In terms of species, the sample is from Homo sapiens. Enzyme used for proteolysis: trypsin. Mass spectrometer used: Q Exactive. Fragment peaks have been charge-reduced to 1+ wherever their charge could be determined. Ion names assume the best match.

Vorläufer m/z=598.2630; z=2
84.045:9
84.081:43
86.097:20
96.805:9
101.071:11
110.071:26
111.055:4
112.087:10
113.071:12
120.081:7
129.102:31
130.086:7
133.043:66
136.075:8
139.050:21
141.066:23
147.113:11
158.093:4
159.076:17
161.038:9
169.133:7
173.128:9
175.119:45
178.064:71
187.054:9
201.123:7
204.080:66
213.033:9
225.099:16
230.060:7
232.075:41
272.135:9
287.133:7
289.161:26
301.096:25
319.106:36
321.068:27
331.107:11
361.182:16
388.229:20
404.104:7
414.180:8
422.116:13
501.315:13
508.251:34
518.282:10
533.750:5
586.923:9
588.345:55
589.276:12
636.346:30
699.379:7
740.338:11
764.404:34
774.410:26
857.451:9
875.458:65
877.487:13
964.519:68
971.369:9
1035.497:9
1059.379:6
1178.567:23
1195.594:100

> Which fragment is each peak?
y1 +R at 175.12; y2 +N at 289.16; y3 +V at 388.23; y4 +L at 501.32; y5 +S at 588.35; y6 +E(cam) at 774.41; y7 +T at 875.46; y8 +C(cam) at 1035.50; b2 +C(cam)C(cam) at 321.07; b3 +T at 422.12; y1-NH3 at 158.09; y2-NH3 at 272.14; y7-H2O at 857.45; b3-H2O at 404.10; a1 at 133.04; imm L/I at 86.10; imm R-NH3 at 112.09

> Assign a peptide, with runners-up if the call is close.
{"C(cam)C(cam)TE(cam)SLVNR": "high, 90%"}

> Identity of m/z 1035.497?
The peak at m/z 1035.497 belongs to y8, i.e. the last 8 residues (CTESLVNR), charge 1+.

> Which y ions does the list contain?
y1, y2, y3, y4, y5, y6, y7 and y8.